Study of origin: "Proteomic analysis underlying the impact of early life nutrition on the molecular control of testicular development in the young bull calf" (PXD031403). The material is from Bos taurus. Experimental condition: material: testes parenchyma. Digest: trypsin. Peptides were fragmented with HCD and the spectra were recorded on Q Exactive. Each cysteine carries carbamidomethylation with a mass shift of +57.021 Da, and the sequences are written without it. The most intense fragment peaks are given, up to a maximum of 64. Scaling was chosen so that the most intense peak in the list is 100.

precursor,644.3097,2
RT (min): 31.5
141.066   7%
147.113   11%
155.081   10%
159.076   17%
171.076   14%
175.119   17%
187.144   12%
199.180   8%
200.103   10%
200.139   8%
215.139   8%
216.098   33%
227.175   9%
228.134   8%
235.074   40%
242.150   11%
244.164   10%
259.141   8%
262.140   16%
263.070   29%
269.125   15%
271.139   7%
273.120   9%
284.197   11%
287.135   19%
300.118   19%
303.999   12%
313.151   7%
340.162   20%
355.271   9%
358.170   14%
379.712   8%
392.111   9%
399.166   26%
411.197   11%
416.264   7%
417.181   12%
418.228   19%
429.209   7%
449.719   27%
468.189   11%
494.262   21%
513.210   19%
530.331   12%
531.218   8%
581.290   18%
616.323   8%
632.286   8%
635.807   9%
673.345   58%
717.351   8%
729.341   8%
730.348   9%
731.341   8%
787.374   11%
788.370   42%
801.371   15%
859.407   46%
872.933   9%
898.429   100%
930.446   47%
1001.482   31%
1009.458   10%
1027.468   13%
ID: SAGAAAADGPCALR
Probability: 0.99
Next best: none
Mass error: +0.9 ppm
Protein match: Muellerian-inhibiting factor (AMH, P03972)
Position in protein: 467-480
Protein's organism: Bos taurus
Observed mass: 1286.605 Da
Residues whose order the peaks leave open: S1-A2, P10-L13
Labelled peaks: y1+ = 175.119, y5+ = 616.323, y6+ = 673.345, y7+ = 788.370, y8+ = 859.407, y9+ = 930.446, y10+ = 1001.482, b2+ = 159.076, b3+ = 216.098, b4+ = 287.135, b5+ = 358.170, b6+ = 429.209, b2-H2O+ = 141.066, b4-H2O+ = 269.125, b5-H2O+ = 340.162, b6-H2O+ = 411.197, a4+ = 259.141, int(AGA) = 200.103, int(AGAA) = 271.139